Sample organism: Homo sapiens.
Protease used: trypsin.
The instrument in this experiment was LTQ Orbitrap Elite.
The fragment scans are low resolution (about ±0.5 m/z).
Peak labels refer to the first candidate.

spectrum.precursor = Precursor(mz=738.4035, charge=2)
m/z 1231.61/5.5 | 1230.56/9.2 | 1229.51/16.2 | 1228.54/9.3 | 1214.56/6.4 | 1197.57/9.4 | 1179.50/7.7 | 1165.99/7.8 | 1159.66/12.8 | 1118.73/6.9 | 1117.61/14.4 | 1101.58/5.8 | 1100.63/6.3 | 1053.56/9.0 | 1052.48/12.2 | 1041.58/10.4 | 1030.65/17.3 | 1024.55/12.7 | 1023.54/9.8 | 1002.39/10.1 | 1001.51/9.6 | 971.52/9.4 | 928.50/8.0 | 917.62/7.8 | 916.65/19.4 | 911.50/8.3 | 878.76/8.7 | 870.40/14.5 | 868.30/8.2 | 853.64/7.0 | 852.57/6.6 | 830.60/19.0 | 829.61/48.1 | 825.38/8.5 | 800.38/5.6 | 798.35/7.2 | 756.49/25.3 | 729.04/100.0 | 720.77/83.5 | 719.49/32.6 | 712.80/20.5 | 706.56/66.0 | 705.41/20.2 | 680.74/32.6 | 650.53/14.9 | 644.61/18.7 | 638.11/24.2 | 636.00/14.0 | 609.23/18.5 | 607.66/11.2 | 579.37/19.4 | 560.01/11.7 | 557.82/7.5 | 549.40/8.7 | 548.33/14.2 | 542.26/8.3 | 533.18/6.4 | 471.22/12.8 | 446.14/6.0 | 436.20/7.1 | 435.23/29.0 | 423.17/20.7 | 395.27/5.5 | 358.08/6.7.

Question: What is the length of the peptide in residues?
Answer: Its length is 14 residues.

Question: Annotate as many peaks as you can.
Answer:
y4	435.23
y5	548.33
y8	829.61
y9	916.65
y10	1030.65
y11	1159.66
y12++	644.61
b4	446.14
b9	928.50
b10	1041.58
b12	1197.57
b5-H2O	542.26
b8-NH3	798.35
b9-NH3	911.50
b10-H2O	1023.54
b10-NH3	1024.55
b12-H2O	1179.50
p-H2O++	729.04
y4 isotope	436.20
y8 isotope	830.60
y9 isotope	917.62

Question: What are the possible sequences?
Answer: TSQENSPALLGVQK[Label:2H(4)]
Estimated confidence: confident, 99%

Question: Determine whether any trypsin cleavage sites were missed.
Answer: No, none.

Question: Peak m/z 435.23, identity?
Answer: The peak at m/z 435.23 comes from y4, that is, the last 4 residues (GVQK), charge 1+.